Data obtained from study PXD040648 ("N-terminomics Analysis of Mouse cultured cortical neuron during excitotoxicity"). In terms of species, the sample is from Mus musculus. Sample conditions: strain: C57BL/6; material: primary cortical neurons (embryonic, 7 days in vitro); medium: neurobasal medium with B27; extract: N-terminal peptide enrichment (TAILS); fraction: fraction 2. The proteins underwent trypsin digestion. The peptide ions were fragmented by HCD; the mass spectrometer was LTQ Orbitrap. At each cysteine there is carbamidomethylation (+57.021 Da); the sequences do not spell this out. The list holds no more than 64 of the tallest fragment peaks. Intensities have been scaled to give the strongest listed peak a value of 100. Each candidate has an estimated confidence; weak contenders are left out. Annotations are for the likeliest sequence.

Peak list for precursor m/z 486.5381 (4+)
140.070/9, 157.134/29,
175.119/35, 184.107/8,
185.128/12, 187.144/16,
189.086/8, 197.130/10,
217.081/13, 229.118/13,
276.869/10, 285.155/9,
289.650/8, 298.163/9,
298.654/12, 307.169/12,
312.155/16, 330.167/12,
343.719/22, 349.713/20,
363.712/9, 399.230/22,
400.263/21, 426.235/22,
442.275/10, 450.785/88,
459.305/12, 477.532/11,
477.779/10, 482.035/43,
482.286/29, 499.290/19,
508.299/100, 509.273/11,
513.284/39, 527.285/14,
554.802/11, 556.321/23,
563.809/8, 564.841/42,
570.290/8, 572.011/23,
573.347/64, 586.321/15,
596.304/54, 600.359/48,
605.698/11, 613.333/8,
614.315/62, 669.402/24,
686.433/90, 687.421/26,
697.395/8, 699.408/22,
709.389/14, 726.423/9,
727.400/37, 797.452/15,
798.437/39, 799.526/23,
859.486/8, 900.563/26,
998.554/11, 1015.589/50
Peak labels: y1 +R (175.12); y3 +QK(me2) (459.31); y4 +N (573.35); y5 +I (686.43); y5^2+ (343.72); y6^2+ +I (400.26); y7 +T (900.56); y7^2+ (450.79); y8 +D (1015.59); y8^2+ (508.30); y9^2+ +I (564.84); y10^2+ +A (600.36); y15^3+ (572.01); y16^3+ +T (605.70); y3-NH3 (442.28); y4-NH3 (556.32); y5-NH3 (669.40); y8-H2O^2+ (499.29); b4-NH3 (426.24); b5-NH3 (527.29); b6-H2O (613.33); b6-NH3 (614.32); b6-H2O^2+ (307.17); b7-NH3 (727.40); b7-H2O^2+ (363.71); b8-H2O (797.45); b8-NH3 (798.44); b8-H2O^2+ (399.23); b10-H2O^2+ (513.28); b11-H2O^2+ (563.81); parent-H2O^4+ (482.04); parent-NH3^4+ (482.29); int IA-CO (157.13); int IA (185.13); int TS (189.09); int DT (217.08); int ID (229.12); int IDT-H2O (312.16); int IDT (330.17)
Top hit: QTGK(me2)TSIAIDTIINQK(me2)R (confidence 0.85)
Calculated mass: 1942.1211 Da
Precursor error: +1.1 ppm
Bonds covered: 11 of 16
From protein: ATP synthase F(1) complex subunit alpha, mitochondrial (Atp5f1a, Q03265)
Precursor neutral mass: 1942.123 Da
Residues whose order the peaks leave open: G3-I7, Q15-K16